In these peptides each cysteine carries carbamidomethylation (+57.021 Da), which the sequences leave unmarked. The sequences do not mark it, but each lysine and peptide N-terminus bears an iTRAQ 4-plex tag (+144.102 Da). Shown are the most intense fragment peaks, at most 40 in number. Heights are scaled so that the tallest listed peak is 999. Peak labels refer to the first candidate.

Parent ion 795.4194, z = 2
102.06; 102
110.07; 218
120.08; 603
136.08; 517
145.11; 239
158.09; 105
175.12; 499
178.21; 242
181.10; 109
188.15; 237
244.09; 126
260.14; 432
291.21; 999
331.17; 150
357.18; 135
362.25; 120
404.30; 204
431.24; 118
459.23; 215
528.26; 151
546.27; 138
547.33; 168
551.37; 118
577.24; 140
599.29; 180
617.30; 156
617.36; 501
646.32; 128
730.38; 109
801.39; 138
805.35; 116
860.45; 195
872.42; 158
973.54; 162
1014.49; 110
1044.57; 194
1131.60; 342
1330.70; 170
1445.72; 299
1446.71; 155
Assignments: 175.12 is y1; 617.36 is y5; 860.45 is y7; 973.54 is y8; 1044.57 is y9; 1131.60 is y10; 1330.70 is y12; 260.14 is b1; 331.17 is b2; 459.23 is b3; 546.27 is b4; 617.30 is b5; 730.38 is b6; 158.09 is y1-17; 528.26 is b4-18; 599.29 is b5-18; 431.24 is a3; 244.09 is internal-QD; 357.18 is internal-IQD; 102.06 is imm. E; 145.11 is whole tag
Possible peptides:
1. DAQSAIQDLLSER - 99%
Chemical formula: C63[13C]3H112N19[15N]O25
Calculated mass: 1588.8178 Da
Error: +4.0 ppm
Bonds covered: 8 of 12
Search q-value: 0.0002
Protein: Golgin-45 (Blzf1, Q8R2X8)
Position in protein: 245-257
Taxon: Mus musculus
Residues the ladder does not order: Q7-D8, L9-E12

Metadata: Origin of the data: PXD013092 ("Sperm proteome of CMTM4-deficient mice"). The material is from Mus musculus. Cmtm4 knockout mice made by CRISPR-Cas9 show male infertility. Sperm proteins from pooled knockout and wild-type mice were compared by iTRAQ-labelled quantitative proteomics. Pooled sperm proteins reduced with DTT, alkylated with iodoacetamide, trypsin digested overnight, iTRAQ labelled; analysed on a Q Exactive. Sample conditions: material: sperm; itraq mix: Cmtm4 knockout and wild type. The peptides come from proteins digested with trypsin. Instrument: Q Exactive.